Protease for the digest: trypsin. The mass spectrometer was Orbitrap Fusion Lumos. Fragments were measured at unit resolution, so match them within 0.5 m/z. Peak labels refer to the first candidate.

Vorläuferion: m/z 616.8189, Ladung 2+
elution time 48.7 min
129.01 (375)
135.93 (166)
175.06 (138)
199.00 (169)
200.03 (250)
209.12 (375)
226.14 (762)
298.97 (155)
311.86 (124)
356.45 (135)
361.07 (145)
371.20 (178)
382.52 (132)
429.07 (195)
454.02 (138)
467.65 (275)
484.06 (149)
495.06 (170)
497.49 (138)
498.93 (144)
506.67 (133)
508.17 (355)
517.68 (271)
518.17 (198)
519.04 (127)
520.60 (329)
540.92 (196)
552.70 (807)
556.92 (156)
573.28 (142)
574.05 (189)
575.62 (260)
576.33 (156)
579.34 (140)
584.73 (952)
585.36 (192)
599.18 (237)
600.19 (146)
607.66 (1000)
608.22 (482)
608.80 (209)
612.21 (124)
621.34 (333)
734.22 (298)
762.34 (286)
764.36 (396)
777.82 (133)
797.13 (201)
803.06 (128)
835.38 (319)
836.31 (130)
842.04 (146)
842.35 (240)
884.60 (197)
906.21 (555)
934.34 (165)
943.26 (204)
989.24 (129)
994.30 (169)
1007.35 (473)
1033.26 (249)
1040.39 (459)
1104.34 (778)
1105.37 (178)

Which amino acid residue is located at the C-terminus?
Residue: arginine (R).

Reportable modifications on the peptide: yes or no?
Yes, the peptide is modified: oxidation on M9.

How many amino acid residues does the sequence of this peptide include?
Number of residues: 11.

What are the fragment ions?
175.06 -> y1 +R, 508.17 -> y4 +AM(+15.99)D, 621.34 -> y5 +L, 734.22 -> y6 +I, 906.21 -> y8 +GD, 1007.35 -> y9 +T, 1104.34 -> y10 +P, 552.70 -> y10²⁺, 226.14 -> b2 +KP, 612.21 -> b6, 943.26 -> b9 +LAM(+15.99), 209.12 -> b2-NH3, 1040.39 -> b10-H2O, 298.97 -> a3, 607.66 -> precursor-H2O²⁺, 1105.37 -> y10 isotope

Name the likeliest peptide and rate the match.
KPTGDILAM(+15.99)DR 99%